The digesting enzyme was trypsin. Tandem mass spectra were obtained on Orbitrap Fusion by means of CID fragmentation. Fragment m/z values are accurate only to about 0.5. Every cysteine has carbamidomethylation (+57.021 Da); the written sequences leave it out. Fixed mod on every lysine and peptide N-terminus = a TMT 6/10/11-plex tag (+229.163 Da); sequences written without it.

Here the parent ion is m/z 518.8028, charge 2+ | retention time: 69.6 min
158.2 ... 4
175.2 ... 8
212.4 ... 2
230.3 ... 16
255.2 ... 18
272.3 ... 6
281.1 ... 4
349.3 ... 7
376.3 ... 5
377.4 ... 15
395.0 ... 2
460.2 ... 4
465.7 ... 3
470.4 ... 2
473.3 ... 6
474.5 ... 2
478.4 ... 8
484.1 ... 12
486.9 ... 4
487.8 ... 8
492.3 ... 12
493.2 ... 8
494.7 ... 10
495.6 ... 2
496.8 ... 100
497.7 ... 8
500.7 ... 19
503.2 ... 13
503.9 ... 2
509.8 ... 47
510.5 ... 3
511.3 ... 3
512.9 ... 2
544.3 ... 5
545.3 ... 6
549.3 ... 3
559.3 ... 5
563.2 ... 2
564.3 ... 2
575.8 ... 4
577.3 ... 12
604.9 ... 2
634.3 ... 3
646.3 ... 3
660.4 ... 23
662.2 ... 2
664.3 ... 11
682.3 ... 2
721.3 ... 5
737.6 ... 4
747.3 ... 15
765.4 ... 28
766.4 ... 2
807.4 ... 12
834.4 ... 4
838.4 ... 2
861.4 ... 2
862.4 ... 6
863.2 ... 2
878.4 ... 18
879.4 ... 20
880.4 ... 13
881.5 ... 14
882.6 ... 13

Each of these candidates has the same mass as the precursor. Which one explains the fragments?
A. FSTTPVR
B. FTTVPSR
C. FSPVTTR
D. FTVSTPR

D fits best. Match counts for b and y ions: 4 for A, 6 for B, 4 for C and 12 for D.

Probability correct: 99%
Identified fragments: {"y(1)-NH3": 158.2, "y(1)": 175.2, "y(2)-NH3": 255.2, "y(2)": 272.3, "a(1)": 349.3, "b(1)": 377.4, "b(2)": 478.4, "parent-H2O^2": 509.8, "a(3)": 549.3, "b(3)": 577.3, "b(4)-H2O": 646.3, "y(6)": 660.4, "b(4)": 664.3, "b(5)-H2O": 747.3, "b(5)": 765.4, "b(5) iso1": 766.4, "b(6)": 862.4, "b(6) iso1": 863.2}